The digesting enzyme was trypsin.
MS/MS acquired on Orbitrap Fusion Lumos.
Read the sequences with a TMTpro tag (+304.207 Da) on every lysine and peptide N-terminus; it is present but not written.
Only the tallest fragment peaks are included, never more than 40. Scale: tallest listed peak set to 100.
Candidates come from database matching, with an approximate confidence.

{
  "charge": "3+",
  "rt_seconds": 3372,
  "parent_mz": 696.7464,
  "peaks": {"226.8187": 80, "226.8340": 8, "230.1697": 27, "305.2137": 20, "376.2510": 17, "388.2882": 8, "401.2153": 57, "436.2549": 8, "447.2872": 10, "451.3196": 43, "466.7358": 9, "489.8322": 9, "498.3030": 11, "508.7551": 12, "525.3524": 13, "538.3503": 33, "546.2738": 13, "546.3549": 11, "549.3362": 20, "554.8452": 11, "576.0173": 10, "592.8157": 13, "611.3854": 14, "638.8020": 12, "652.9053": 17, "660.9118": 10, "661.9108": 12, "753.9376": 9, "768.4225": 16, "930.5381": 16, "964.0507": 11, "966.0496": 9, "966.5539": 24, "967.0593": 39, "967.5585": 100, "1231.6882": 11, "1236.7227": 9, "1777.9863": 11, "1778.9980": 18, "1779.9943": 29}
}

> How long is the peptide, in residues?
12 residues.

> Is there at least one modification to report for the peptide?
No modifications to list.

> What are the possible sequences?
- AAVKAAAEGEMK | near certain, 99%

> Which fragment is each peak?
305.2137 (intact tag), 376.2510 (b1), 447.2872 (b2), 451.3196 (y1), 489.8322 (b4 2+), 525.3524 (b5 2+), 546.3549 (b3), 660.9118 (b8 2+), 753.9376 (b10 2+), 768.4225 (y4)